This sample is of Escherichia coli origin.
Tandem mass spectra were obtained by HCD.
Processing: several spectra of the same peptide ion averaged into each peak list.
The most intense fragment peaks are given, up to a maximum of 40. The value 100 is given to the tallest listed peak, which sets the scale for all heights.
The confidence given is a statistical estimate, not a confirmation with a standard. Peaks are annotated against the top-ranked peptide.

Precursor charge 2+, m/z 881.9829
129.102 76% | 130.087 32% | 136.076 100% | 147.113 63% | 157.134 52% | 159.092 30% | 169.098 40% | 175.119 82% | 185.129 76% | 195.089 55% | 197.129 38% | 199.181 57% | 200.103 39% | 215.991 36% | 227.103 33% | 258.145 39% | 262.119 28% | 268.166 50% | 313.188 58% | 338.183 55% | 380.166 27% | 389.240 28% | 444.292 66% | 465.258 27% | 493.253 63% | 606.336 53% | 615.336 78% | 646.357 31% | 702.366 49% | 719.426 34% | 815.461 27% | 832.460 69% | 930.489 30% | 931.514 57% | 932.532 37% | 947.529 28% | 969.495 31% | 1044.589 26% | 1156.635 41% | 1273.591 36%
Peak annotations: [(129.102, "y1-H2O"), (130.087, "y1-NH3"), (147.113, "y1"), (195.089, "b2"), (258.145, "y2-H2O"), (389.240, "y3"), (615.336, "y5"), (702.366, "y6"), (815.461, "y7"), (930.489, "y8"), (1044.589, "b10-NH3"), (1156.635, "y10")]
ID: HGAN[Deamidated]LILLDISPEIEK - 0.99
Modifications: deamidation on N4 | Theoretical neutral mass: 1761.9513 Da | Intensity explained: 29% | Stretches of unproven order: H1-G2, A3-I6, P12-E13, I14-E15